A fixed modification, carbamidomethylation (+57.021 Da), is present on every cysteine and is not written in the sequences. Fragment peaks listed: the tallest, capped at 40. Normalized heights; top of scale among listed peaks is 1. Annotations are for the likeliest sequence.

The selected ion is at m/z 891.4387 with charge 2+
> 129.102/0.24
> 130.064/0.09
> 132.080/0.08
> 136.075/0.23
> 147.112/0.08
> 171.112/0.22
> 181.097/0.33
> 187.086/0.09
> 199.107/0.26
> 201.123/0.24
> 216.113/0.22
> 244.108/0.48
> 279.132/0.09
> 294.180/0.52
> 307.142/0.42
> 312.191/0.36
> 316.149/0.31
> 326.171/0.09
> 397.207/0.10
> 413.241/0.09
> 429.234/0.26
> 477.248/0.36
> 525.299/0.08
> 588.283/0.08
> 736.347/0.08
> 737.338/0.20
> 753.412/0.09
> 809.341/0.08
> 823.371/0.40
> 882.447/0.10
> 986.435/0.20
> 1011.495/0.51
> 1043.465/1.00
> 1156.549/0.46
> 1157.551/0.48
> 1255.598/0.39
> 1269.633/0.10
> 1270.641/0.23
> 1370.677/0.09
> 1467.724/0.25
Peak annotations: 147.112 (y1 +K) | 307.142 (y2 +C) | 477.248 (y4 +GI) | 736.347 (y6 +MQ) | 823.371 (y7 +S) | 986.435 (y8 +Y) | 1043.465 (y9 +G) | 1156.549 (y10 +I) | 1269.633 (y11 +L) | 1370.677 (y12 +T) | 1467.724 (y13 +P) | 244.108 (b2 +GW) | 129.102 (y1-H2O) | 588.283 (y5-NH3) | 216.113 (a2) | 171.112 (internal IG) | 181.097 (internal PT-H2O) | 199.107 (internal PT) | 294.180 (internal PTL-H2O) | 312.191 (internal PTL) | 136.075 (Imm-Y) | 1157.551 (y10 isotope)
Proposed sequence: GWAPTLIGYSMQGICK
Est. probability: 99%
Modifications: only the fixed ones | Formula: C80H124N20O22S2 | Intensity explained: 69% | Bonds covered: 12 of 15 | Stretches of unproven order: G1-W2, M11-Q12, G13-I14

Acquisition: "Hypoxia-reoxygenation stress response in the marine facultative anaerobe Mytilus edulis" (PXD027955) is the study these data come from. Species sampled: Mytilus edulis. The study tests how isolated mitochondria of the blue mussel respond to acute hypoxia-reoxygenation stress (10 min anoxia then 15 min reoxygenation) compared with normoxic controls. Enriched mitochondrial phosphoproteins were analysed by label-free LC-MS/MS in five biological replicates per condition. Sample conditions: material: digestive gland mitochondria; extract: phosphoprotein enrichment; treatment: normoxic control. Digestion: trypsin. Source instrument: Q Exactive.